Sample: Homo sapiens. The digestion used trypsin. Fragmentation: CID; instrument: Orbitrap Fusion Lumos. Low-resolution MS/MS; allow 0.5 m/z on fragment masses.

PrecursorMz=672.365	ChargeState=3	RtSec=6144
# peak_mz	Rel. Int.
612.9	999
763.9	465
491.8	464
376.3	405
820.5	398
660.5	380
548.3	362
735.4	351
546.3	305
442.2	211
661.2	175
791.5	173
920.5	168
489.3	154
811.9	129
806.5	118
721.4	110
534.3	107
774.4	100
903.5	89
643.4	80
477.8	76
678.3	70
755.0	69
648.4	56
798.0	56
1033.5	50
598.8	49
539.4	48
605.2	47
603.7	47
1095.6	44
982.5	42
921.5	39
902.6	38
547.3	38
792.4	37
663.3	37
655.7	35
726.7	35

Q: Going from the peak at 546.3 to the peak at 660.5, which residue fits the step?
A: The difference is 114.2, which corresponds to asparagine (N), residue mass 114.0.

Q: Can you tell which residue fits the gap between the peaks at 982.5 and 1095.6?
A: They sit 113.1 apart, and that matches leucine or isoleucine (L/I) (residue mass 113.1).

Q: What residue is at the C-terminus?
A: Lysine (K).

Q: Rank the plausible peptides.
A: (+229.16)-NWHTDVIEMNGIK(+229.16) 0.99

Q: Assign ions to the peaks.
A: y(1) +K(+229.16) = 376.3, y(2) +I = 489.3, y(3) +G = 546.3, y(4) +N = 660.5, y(5) +M = 791.5, y(6) +E = 920.5, y(7) +I = 1033.5, b(5)(2+) = 442.2, b(6) +V = 982.5, b(6)(2+) = 491.8, b(7) +I = 1095.6, b(7)(2+) = 548.3, b(8)(2+) +E = 612.9, b(9)(2+) +M = 678.3, b(10)(2+) +N = 735.4, b(11)(2+) +G = 763.9, b(12)(2+) +I = 820.5, y(4)-17 = 643.4, y(5)-17 = 774.4, y(6)-18 = 902.6, y(6)-17 = 903.5, b(7)-18(2+) = 539.4, b(11)-18(2+) = 755.0, y(3)+i = 547.3, y(5)+i = 792.4, y(6)+i = 921.5

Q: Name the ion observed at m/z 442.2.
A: m/z 442.2 is due to b(5)(2+), that is, the first 5 residues (NWHTD), charge 2+.

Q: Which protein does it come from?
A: Active breakpoint cluster region-related protein (ABR, Q12979), residues 607 to 619.